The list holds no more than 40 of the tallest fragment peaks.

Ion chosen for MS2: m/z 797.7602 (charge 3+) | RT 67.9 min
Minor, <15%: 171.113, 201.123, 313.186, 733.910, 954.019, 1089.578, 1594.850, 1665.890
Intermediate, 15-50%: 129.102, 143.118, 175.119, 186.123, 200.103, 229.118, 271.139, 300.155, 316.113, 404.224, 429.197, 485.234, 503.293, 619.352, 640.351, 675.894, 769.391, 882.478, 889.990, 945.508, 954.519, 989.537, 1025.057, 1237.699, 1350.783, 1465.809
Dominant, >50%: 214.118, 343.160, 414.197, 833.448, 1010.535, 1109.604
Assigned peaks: y1 +R = 175.119, y3 +QT = 404.224, y4 +V = 503.293, y5 +H = 640.351, y6 +E = 769.391, y7 +L = 882.478, y8 +Q = 1010.535, y9 +V = 1109.604, y10 +K = 1237.699, y10^2 = 619.352, y11 +L = 1350.783, y11^2 = 675.894, y12 +D = 1465.809, y13 +E = 1594.850, y14 +A = 1665.890, y14^2 = 833.448, y15^2 +L = 889.990, y16^2 +Q = 954.019, y17^2 +A = 989.537, y18^2 +A = 1025.057, y19^2 +E = 1089.578, b2 +(carb)-AV = 214.118, b3 +E = 343.160, b4 +A = 414.197, b5 +A = 485.234, y16-NH3^2 = 945.508, a2 = 186.123, internal AQ = 200.103, internal VE-CO = 201.123, internal VE = 229.118, internal AAQ = 271.139, internal VEA = 300.155, internal AQL = 313.186, internal AED = 316.113, internal LAED = 429.197, y16^2 iso1 = 954.519
Sequence: (carb)-AVEAAQLAEDLKVQLEHVQTR
Confidence: 0.99
Also possible: n/a
Modified residues: carbamylation on the N-terminus
Chemical formula: C102H171N31O35
Calculated mass: 2390.2554 Da
Intensity explained: 94%
Observed mass: 2390.259 Da

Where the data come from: The sample is from Homo sapiens. Sample details: clinical group: histologically normal; time: fetal; material: testis; extract: basic reversed-phase peptide fractionation; method: basic reversed-phase fractionation, LTQ Orbitrap Elite; fraction: 12. Protein cleavage by trypsin. Fragmentation was done with HCD.